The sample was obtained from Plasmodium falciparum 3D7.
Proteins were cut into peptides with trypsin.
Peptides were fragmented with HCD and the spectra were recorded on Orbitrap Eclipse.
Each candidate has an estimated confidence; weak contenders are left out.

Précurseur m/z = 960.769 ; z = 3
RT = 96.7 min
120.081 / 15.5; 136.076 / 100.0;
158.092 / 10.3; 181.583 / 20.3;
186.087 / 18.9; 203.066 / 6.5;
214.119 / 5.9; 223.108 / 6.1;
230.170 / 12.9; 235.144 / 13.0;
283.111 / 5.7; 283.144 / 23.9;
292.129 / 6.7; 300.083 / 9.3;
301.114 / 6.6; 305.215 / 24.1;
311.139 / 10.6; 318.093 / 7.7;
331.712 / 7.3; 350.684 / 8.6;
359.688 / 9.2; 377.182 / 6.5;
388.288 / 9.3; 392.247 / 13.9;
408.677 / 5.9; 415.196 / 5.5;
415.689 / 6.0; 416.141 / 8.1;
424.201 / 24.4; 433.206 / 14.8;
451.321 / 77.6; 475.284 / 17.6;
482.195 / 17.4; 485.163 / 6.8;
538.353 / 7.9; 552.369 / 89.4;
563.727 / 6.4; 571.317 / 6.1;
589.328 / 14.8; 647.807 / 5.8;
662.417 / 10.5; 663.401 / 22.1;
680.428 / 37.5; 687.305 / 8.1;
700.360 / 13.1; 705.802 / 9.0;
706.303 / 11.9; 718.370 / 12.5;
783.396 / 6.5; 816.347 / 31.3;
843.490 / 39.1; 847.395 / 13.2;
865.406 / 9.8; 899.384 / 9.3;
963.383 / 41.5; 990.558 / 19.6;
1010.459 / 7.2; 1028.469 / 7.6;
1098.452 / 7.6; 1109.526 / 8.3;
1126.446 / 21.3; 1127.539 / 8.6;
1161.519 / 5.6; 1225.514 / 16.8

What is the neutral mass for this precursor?
Using (m/z − 1.00728) × 3, the mass is 2879.285 Da.

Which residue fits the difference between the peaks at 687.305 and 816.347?
Difference 129.042, in line with glutamate (E) (residue mass 129.043).

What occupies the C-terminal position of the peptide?
K (lysine).

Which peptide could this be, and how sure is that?
* [TMTpro]-ST[Phospho]NEM[Oxidation]YVNADDSYFYQTK[TMTpro]	90%
* [TMTpro]-S[Phospho]TNEM[Oxidation]YVNADDSYFYQTK[TMTpro]	5%

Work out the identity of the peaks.
120.081,Imm-F
136.076,Imm-Y
158.092,internal NA-CO
186.087,internal NA
203.066,internal DS
214.119,internal VN
283.144,internal YF-CO
292.129,internal YQ
300.083,internal DDS-H2O
301.114,internal NAD
305.215,intact tag
311.139,internal YF
318.093,internal DDS
331.712,y3-H2O++
377.182,internal YVN
392.247,b1
416.141,internal NADD
451.321,y1
475.284,b2-H3PO4
552.369,y2
589.328,b3-H3PO4
662.417,y3-H2O
663.401,y3-NH3
680.428,y3
687.305,b3
718.370,b4-H3PO4
816.347,b4
843.490,y4
865.406,b5-H3PO4
899.384,b5-CH4SO
963.383,b5
990.558,y5
1028.469,b6-H3PO4
1098.452,a6
1126.446,b6
1127.539,b7-H3PO4
1161.519,b7-CH4SO
1225.514,b7